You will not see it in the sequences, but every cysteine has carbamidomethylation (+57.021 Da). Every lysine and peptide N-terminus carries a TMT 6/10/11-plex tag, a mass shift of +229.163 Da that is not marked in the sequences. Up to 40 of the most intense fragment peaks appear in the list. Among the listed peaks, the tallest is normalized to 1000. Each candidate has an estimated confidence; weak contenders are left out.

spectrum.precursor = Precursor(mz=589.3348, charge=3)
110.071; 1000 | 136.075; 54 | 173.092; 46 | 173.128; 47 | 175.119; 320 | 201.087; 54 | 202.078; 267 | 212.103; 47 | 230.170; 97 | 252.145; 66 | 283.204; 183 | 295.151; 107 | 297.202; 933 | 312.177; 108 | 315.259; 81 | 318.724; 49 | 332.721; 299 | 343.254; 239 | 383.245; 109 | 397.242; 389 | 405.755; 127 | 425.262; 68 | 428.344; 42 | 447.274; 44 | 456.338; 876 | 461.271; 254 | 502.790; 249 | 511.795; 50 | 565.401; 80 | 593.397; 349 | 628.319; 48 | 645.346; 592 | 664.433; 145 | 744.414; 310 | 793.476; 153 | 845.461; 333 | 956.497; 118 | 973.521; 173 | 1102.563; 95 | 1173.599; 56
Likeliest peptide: ILHAEQTVGYIHR (99%)
Calculated monoisotopic mass: 1764.9838 Da; Matched intensity: 89%; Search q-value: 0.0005; Observed mass: 1764.983 Da
Assignments: 175.119 -> y1, 312.177 -> y2, 425.262 -> y3, 645.346 -> y5, 744.414 -> y6, 845.461 -> y7, 973.521 -> y8, 1102.563 -> y9, 1173.599 -> y10, 343.254 -> b1, 456.338 -> b2, 593.397 -> b3, 297.202 -> b3²⁺, 664.433 -> b4, 332.721 -> b4²⁺, 793.476 -> b5, 397.242 -> b5²⁺, 461.271 -> b6²⁺, 511.795 -> b7²⁺, 295.151 -> y2-NH3, 628.319 -> y5-NH3, 956.497 -> y8-NH3, 502.790 -> b7-H2O²⁺, 315.259 -> a1, 428.344 -> a2, 565.401 -> a3, 173.092 -> int. AE-CO, 201.087 -> int. AE, 110.071 -> imm(H), 136.075 -> imm(Y), 230.170 -> cleaved tag

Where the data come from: The sample was prepared from Chryseobacterium sp. P567. Conditions of this sample: strain: WX1; material: cells; time: 24 h; medium: doxycycline degradation medium. Peptides were produced with trypsin as the protease. The fragmentation method was HCD, and the measurements were made on Orbitrap Exploris 480.